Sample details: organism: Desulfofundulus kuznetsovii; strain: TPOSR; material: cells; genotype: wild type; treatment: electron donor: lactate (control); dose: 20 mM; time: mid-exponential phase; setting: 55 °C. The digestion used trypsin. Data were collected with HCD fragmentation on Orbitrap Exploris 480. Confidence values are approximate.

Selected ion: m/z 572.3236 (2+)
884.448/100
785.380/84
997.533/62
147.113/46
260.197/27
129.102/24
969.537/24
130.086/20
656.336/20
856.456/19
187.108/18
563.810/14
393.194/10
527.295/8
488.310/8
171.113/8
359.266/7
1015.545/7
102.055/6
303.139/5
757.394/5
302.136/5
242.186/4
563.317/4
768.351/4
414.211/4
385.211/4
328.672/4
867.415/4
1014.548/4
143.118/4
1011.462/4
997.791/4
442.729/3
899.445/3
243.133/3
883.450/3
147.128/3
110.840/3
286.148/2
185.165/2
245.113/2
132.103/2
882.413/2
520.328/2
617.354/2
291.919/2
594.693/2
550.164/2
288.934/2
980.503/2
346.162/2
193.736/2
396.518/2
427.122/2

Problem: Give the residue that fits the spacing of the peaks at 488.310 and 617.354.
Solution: Delta = 129.044; match: glutamate (E) (residue mass 129.043).

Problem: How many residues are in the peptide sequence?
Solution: It has 9 residues.

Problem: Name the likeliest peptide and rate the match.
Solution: REQLEEVLK
Confidence: 0.99

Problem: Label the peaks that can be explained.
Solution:
imm(E)	102.055
y1-H2O	129.102
y1-NH3	130.086
y1	147.113
y2-H2O	242.186
internal LE	243.133
y2	260.197
b2	286.148
b5²⁺	328.672
y3	359.266
b6²⁺	393.194
b3	414.211
b7²⁺	442.729
y4	488.310
b4	527.295
parent-H2O²⁺	563.317
parent-NH3²⁺	563.810
y5	617.354
b5	656.336
b6-NH3	768.351
b6	785.380
a7	856.456
b7-NH3	867.415
b7	884.448
a8	969.537
b8-NH3	980.503
b8	997.533

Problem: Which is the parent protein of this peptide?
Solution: RNA polymerase sigma factor SigA (sigA, A0A1M4UY13, Desulfofundulus australicus), residues 292 to 300 (shared; other genes: 2).